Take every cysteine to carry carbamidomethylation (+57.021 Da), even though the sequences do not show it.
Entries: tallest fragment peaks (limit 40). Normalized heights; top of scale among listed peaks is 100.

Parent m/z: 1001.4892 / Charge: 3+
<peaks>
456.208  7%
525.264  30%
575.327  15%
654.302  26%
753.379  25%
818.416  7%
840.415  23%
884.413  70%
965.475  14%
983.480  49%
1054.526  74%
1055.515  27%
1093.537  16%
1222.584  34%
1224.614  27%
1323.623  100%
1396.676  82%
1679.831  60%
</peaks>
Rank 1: GRYVVENFQETPSVGDGLAVMVESYQK - high
Modified residues: none | Bonds covered: 14 of 26 | Taxon: Pseudomonas putida | Residues whose order the peaks leave open: G1-V5, E6-N7, P12-V14, G15-D16, G17-L18, S24-K27
Peaks accounted for:
<peaks>
456.208  7% QETP internal
525.264  30% y4
575.327  15% b5
654.302  26% y5
753.379  25% y6
818.416  7% b7
840.415  23% y16 2+
884.413  70% y7
965.475  14% b8
983.480  49% y8
1054.526  74% y9
1055.515  27% ?
1093.537  16% b9
1222.584  34% b10
1224.614  27% y11
1323.623  100% b11
1396.676  82% y13
1679.831  60% y16
</peaks>

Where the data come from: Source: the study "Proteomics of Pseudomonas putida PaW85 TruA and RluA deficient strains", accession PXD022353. Sample source (organism): Pseudomonas putida KT2440. The sample: strain: PaW85 (KT2440 isogenic); material: whole cells; genotype: rluA deletion; medium: M9 glucose + casamino acids; time: mid-log phase. Digested with trypsin. Run on LTQ Orbitrap XL.